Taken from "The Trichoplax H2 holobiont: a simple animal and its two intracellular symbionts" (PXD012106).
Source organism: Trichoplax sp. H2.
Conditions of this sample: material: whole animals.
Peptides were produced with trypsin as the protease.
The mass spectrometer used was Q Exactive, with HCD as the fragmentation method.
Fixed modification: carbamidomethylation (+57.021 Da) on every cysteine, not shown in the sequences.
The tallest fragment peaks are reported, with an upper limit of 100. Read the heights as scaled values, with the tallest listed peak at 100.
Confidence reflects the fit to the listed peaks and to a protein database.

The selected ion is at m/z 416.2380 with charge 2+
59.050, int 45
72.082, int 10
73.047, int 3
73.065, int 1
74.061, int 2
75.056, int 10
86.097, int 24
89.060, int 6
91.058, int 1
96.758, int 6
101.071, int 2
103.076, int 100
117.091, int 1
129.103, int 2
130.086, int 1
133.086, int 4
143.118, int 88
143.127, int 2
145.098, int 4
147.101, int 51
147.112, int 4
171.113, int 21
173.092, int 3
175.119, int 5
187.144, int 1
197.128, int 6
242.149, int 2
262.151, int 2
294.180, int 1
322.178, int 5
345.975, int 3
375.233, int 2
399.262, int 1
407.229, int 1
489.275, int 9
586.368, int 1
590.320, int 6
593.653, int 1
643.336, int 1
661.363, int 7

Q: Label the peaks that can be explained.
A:
- Imm-T, 74.061
- Imm-L/I, 86.097
- a2, 143.118
- b2, 171.113
- y1, 175.119
- b3, 242.149
- y2, 262.151
- y6-H2O 2+, 322.178
- y3, 375.233
- parent-H2O 2+, 407.229
- y4, 489.275
- y5, 590.320
- y6, 661.363

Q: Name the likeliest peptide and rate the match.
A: GIATNLSR (very strong, 99%)

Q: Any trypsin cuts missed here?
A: There are none.

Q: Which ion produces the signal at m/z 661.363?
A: m/z 661.363 is due to y6, that is, the last 6 residues (ATNLSR), charge 1+.

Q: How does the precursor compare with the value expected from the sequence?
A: Calc. m/z 416.2378, error +0.5 ppm.